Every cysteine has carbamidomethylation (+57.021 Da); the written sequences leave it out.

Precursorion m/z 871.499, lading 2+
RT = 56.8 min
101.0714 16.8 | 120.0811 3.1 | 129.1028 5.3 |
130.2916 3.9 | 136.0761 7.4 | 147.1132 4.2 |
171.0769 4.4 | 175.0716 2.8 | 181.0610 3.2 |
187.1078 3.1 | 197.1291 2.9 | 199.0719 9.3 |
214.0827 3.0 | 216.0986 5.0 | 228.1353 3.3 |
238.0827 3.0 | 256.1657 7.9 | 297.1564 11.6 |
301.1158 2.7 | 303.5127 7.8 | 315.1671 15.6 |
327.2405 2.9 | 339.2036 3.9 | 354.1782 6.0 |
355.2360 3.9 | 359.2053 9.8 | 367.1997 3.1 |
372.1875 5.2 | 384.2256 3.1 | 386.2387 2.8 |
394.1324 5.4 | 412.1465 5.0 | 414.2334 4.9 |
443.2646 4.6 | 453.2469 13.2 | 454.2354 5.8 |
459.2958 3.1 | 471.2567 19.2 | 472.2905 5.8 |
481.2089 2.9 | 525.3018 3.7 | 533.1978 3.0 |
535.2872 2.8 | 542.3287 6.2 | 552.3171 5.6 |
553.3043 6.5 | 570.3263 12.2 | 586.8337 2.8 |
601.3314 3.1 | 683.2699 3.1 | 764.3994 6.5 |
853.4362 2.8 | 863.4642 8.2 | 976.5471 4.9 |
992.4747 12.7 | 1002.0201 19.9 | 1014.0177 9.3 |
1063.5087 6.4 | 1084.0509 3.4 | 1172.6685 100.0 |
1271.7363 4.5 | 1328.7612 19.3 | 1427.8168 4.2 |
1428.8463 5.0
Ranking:
1. VSQVGVPVIVYEIPSR, 99%
Elemental formula: C80H132N20O23 | Monoisotopic mass: 1740.9774 Da | Matched intensity: 67% | Bonds covered: 11 of 15 | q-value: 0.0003 | Protein match: 4-hydroxy-tetrahydrodipicolinate synthase (dapA, A0ABT6TRT2) | Location: 130-145 | Measured neutral mass: 1740.983 Da
Ion assignments:
101.0714,immonium Q
136.0761,immonium Y
187.1078,b2
197.1291,internal-VP
216.0986,internal-SQ
228.1353,internal-QV
256.1657,internal-VGV
297.1564,b3-18
315.1671,b3
359.2053,y3
372.1875,internal-SQVG
384.2256,internal-QVGV
386.2387,a4
414.2334,b4
443.2646,a5
453.2469,b5-18
454.2354,b5-17
471.2567,b5
472.2905,y4
542.3287,a6
552.3171,b6-18
553.3043,b6-17
570.3263,b6
586.8337,y10^2
601.3314,y5
764.3994,y6
863.4642,y7
976.5471,y8
1172.6685,y10
1271.7363,y11
1328.7612,y12
1427.8168,y13

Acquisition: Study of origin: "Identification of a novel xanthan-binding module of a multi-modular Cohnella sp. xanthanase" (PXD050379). The sample originates from Cohnella sp. Recorded for this sample: strain: 56 VKM B-36720; genome: JAZDQE000000000; material: culture supernatant (secretome); extract: in-gel tryptic digest. Proteolysis: trypsin. Tandem mass spectra were obtained on Q Exactive HF by means of HCD fragmentation.